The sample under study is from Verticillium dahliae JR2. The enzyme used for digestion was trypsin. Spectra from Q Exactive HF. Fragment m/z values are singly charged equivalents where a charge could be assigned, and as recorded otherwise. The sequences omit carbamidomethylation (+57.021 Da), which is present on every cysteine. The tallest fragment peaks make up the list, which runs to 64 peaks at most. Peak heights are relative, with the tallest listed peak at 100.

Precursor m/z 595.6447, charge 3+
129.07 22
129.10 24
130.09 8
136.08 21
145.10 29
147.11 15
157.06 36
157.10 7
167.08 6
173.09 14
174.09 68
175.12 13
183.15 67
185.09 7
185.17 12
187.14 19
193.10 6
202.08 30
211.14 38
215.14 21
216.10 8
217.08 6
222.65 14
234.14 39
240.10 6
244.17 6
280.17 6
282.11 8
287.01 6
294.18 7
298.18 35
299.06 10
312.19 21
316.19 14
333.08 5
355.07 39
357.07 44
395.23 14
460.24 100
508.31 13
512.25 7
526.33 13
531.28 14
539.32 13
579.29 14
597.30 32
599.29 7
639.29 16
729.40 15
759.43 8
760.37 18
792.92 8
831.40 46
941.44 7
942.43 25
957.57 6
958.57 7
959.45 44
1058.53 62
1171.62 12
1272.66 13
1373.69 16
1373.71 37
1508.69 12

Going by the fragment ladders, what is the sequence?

In neutral form, the 3+ precursor at m/z 595.6447 has a mass of 1783.912 Da.

We read the y series from the C-terminus, starting from water plus a proton (19.018):
y1 147.11: +128.09 = K
y2 234.14: +87.03 = S
y4 460.24: +226.10 = a gap that could be E + P
y5 597.30: +137.06 = H
y6 760.37: +163.07 = Y
y7 831.40: +71.03 = A
y8 959.45: +128.05 = Q
y9 1058.53: +99.08 = V
y10 1171.62: +113.09 = L/I
y11 1272.66: +101.04 = T
y12 1373.71: +101.05 = T
From the end of the y ladder to the whole peptide (MH+): 411.21 = unidentified residues

Result: [gap 411.21]TTLVQAYH[gap 226.10]SK, incomplete where a mass is shown. Read L as L or I.

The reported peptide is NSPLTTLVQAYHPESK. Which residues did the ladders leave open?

411.21 Da is NSPL, whose residues add up to 411.212.
226.10 Da is PE, whose residues add up to 226.095.
Peptide mass: 1783.910 Da (calculated).

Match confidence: high
Interpreted peaks: {"129.10": "y1-18", "130.09": "y1-17", "136.08": "imm Y", "147.11": "y1", "157.10": "int. SP-28", "167.08": "int. SP-18", "173.09": "y3-18^2", "174.09": "a2", "183.15": "int. PL-28", "185.09": "int. SP", "187.14": "int. LT-28", "202.08": "b2", "211.14": "int. PL", "215.14": "int. LT", "217.08": "int. ES", "234.14": "y2", "280.17": "int. SPL-18", "282.11": "b3-17", "294.18": "int. PLT-18", "298.18": "int. SPL", "312.19": "int. PLT", "316.19": "int. LTT", "460.24": "y4", "526.33": "int. PLTTL", "579.29": "y5-18", "597.30": "y5", "760.37": "y6", "831.40": "y7", "942.43": "y8-17", "959.45": "y8", "1058.53": "y9", "1171.62": "y10", "1272.66": "y11", "1373.71": "y12"}